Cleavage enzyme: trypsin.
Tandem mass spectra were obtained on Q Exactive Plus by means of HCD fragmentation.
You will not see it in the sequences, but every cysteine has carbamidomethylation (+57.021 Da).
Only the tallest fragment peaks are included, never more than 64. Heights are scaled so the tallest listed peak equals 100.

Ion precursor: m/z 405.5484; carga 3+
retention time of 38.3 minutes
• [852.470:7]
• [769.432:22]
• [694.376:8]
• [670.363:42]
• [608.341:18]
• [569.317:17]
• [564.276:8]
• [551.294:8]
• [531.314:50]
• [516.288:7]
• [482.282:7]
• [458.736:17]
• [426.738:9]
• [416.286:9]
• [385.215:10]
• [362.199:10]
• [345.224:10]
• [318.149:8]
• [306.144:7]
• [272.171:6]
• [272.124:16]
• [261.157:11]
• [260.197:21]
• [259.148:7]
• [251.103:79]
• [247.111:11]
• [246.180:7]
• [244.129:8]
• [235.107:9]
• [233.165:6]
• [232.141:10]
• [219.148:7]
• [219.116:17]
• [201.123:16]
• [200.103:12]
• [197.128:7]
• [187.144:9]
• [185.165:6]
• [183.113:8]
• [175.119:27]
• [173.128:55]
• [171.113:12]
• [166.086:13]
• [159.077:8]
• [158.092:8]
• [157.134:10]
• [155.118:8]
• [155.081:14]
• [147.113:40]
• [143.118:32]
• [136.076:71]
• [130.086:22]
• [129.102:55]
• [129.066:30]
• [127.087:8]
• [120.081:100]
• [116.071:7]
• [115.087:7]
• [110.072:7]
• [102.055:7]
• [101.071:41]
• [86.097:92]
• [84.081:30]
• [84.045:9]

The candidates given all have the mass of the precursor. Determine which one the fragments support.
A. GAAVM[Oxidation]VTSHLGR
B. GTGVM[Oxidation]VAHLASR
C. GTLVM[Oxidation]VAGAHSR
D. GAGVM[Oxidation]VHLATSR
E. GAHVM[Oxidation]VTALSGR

Which one? A, GAAVM[Oxidation]VTSHLGR. For the b and y ions, the match counts are 11 for A, 2 for B, 2 for C, 2 for D and 3 for E.

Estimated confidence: firm
Assignments: 86.097: imm(L/I) | 101.071: a2 | 110.072: imm(H) | 129.066: b2 | 158.092: y1-NH3 | 175.119: y1 | 200.103: b3 | 232.141: y2 | 318.149: internal AVM[Oxidation] | 345.224: y3 | 385.215: y7^2+ | 426.738: y8-CH4SO^2+ | 458.736: y8^2+ | 482.282: y4 | 569.317: y5 | 670.363: y6 | 769.432: y7 | 852.470: y8-CH4SO